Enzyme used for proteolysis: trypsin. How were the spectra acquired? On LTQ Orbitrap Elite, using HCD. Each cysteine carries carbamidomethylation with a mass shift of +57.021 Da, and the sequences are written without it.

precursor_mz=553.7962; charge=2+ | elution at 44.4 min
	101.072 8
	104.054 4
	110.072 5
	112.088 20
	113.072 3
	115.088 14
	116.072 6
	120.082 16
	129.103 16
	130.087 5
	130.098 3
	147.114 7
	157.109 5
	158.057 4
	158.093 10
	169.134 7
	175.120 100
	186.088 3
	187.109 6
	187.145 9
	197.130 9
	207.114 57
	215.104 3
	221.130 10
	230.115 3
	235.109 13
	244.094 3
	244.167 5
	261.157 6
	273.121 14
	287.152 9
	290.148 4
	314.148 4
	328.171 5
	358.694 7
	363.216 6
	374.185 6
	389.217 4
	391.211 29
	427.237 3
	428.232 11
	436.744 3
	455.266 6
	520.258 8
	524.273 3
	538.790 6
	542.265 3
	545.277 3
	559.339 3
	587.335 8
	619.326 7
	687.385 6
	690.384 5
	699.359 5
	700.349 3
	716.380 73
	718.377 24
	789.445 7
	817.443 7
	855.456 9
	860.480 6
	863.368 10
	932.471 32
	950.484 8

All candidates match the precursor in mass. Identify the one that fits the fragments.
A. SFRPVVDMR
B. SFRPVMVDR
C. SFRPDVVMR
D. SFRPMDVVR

B; SFRPVMVDR. The counts of b and y ions that match are 10 for A, 14 for B, 8 for C and 8 for D.

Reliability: 99%
Explained peaks:
104.054  imm. M
112.088  imm. R-NH3
120.082  imm. F
157.109  y1-H2O+
158.093  y1-NH3+
169.134  internal-PV-CO
175.120  y1+
187.109  internal-VD-CO
197.130  internal-PV
207.114  a2+
215.104  internal-VD
235.109  b2+
273.121  y2-NH3+
290.148  y2+
328.171  internal-PVM
358.694  y6++
363.216  a3+
374.185  b3-NH3+
389.217  y3+
391.211  b3+
427.237  internal-PVMV
428.232  y7-NH3++
436.744  y7++
520.258  y4+
542.265  internal-PVMVD
545.277  parent-NH3++
559.339  a5+
587.335  b5+
619.326  y5+
690.384  a6+
699.359  y6-NH3+
716.380  y6+
718.377  b6+
789.445  a7+
817.443  b7+
855.456  y7-NH3+
932.471  b8+